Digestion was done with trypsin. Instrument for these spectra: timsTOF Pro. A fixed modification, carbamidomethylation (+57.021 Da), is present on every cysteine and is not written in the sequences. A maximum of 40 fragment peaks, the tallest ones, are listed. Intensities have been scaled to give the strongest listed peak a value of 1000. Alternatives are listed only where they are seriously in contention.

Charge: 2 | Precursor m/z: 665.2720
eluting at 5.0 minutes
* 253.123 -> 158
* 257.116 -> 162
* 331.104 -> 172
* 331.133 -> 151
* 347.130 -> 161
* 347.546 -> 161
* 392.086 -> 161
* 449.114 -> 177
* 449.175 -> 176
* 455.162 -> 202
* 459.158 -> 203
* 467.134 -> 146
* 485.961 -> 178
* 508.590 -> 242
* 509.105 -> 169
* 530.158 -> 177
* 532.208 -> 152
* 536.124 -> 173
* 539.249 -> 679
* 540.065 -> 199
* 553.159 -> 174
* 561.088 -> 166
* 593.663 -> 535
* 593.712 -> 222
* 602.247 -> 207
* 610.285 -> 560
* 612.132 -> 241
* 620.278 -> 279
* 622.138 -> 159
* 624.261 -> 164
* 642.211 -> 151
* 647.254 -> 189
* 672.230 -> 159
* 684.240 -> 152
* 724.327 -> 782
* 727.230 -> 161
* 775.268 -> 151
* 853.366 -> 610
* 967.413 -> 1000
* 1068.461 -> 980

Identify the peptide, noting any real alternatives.
CTTNENAYSNR
Posterior probability: 0.99
Alternatives: -

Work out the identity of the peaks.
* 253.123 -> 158 unassigned
* 257.116 -> 162 unassigned
* 331.104 -> 172 unassigned
* 331.133 -> 151 unassigned
* 347.130 -> 161 unassigned
* 347.546 -> 161 unassigned
* 392.086 -> 161 unassigned
* 449.114 -> 177 unassigned
* 449.175 -> 176 unassigned
* 455.162 -> 202 unassigned
* 459.158 -> 203 b4-H2O+
* 467.134 -> 146 unassigned
* 485.961 -> 178 unassigned
* 508.590 -> 242 unassigned
* 509.105 -> 169 unassigned
* 530.158 -> 177 unassigned
* 532.208 -> 152 unassigned
* 536.124 -> 173 unassigned
* 539.249 -> 679 y4+
* 540.065 -> 199 unassigned
* 553.159 -> 174 unassigned
* 561.088 -> 166 unassigned
* 593.663 -> 535 unassigned
* 593.712 -> 222 unassigned
* 602.247 -> 207 unassigned
* 610.285 -> 560 y5+
* 612.132 -> 241 unassigned
* 620.278 -> 279 unassigned
* 622.138 -> 159 unassigned
* 624.261 -> 164 unassigned
* 642.211 -> 151 unassigned
* 647.254 -> 189 unassigned
* 672.230 -> 159 unassigned
* 684.240 -> 152 unassigned
* 724.327 -> 782 y6+
* 727.230 -> 161 unassigned
* 775.268 -> 151 unassigned
* 853.366 -> 610 y7+
* 967.413 -> 1000 y8+
* 1068.461 -> 980 y9+

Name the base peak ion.
It is y8+ at m/z 967.413: the last 8 residues (NENAYSNR), charge 1+.